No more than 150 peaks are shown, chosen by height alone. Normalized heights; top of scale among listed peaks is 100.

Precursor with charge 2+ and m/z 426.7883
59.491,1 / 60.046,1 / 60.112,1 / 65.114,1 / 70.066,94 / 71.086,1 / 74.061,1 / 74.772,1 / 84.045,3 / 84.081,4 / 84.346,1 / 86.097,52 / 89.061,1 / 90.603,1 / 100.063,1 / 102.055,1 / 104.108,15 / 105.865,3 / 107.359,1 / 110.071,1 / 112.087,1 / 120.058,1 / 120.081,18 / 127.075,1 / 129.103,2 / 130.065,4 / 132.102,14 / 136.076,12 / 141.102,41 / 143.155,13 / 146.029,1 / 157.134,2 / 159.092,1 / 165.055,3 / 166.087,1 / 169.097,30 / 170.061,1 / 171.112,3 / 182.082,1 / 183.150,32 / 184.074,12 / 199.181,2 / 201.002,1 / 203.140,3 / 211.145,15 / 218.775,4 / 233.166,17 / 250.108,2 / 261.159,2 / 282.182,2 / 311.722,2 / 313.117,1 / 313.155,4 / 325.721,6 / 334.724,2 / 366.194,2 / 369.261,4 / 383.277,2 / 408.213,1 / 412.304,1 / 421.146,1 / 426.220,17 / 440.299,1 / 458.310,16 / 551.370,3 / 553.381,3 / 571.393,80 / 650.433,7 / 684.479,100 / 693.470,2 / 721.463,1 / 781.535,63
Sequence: APLLRVAL (99%)
Calculated mass: 851.5593 Da
Error: +3.2 ppm
Share of listed intensity explained: 76%
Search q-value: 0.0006
Protein's organism: Homo sapiens
Peak identities: y6+ 684.48 | Imm-P 70.07 | y5+ 571.39 | y7+ 781.54 | Imm-L/I 86.10 | a2+ 141.10 | int. PL-CO 183.15 | b2+ 169.10 | y4+ 458.31 | int. PL 211.15 | y1+ 132.10 | b6+ 650.43 | b6++ 325.72 | int. LRV 369.26 | b5+ 551.37 | y2+ 203.14 | int. VA 171.11 | int. LLR 383.28 | b3+ 282.18 | y4-H2O+ 440.30 | Imm-R-NH3 112.09

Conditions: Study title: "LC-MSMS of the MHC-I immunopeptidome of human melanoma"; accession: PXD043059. The sample is from Homo sapiens. Recorded for this sample: extract: MHC class I immunoprecipitated peptides. Digestion protocol: none (no protease). The instrument used was orbitrap.